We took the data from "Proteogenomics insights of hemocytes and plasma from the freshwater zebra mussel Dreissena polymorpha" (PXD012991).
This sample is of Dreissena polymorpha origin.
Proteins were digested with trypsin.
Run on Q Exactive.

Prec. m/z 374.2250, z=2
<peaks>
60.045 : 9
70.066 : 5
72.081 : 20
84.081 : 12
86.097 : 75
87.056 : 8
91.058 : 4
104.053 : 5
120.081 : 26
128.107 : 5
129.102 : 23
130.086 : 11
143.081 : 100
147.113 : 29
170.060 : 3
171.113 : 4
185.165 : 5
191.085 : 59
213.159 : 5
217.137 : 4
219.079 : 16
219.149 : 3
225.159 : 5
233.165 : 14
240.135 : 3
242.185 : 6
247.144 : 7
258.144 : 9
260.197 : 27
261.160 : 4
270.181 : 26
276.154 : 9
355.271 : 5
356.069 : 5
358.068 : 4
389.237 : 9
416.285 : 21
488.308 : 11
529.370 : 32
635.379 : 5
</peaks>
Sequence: SMLGVLK
Estimated probability: 95%
Molecular formula: C33H62N8O9S; Explained intensity: 61%; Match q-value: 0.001; Measured neutral mass: 746.435 Da; Order not fixed by the main ion series: S1-M2, G4-V5
Fragment ions: a1 = 60.045, Imm-V = 72.081, Imm-K-17 = 84.081, Imm-L/I = 86.097, Imm-M = 104.053, y1-18 = 129.102, y1-17 = 130.086, y1 = 147.113, internal LG = 171.113, internal VL-28 = 185.165, a2 = 191.085, internal VL = 213.159, b2 = 219.079, y2-18 = 242.185, y2 = 260.197, internal LGV = 270.181, y4 = 416.285, y5 = 529.370